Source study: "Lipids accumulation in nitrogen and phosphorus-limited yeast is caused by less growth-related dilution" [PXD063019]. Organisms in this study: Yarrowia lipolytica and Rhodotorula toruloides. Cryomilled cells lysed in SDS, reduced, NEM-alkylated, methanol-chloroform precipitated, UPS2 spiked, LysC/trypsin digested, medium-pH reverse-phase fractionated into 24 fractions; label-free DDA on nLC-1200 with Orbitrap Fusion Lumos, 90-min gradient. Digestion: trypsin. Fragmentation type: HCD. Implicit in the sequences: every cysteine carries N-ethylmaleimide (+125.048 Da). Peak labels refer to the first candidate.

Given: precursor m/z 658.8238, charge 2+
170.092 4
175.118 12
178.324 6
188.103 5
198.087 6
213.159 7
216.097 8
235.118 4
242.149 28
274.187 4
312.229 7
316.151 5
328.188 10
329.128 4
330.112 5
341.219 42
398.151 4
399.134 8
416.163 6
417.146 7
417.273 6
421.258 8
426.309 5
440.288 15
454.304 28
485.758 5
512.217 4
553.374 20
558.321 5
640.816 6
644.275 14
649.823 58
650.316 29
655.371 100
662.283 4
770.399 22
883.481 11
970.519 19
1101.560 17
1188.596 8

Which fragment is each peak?
y1 +R at 175.118, y2 +V at 274.187, y3 +F at 421.258, y4 +H at 558.321, y5 +P at 655.371, y5(2+) at 328.188, y6 +D at 770.399, y7 +L at 883.481, y8 +S at 970.519, y8(2+) at 485.758, y9 +M at 1101.560, y10 +S at 1188.596, b2 +QS at 216.097, b6 at 662.283, b2-H2O at 198.087, b3-H2O at 329.128, b3-NH3 at 330.112, b4-H2O at 416.163, b4-NH3 at 417.146, b6-H2O at 644.275, a2 at 188.103, parent-H2O(2+) at 649.823, parent-NH3(2+) at 650.316, PH internal at 235.118, SLD internal at 316.151

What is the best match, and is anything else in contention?
- QSMSLDPHFVR (confident)

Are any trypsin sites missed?
The peptide contains none.

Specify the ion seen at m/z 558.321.
The ion at m/z 558.321 is y4, corresponding to the last 4 residues (HFVR), charge 1+.

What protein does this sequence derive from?
RHTO0S13e02256g1_1 (RHTO0S_13e02256g, A0A061BA56, Rhodotorula toruloides), residues 139 to 149 (not unique: other genes encoding it, 2).

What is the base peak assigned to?
m/z 655.371: y5, the last 5 residues (PHFVR), charge 1+.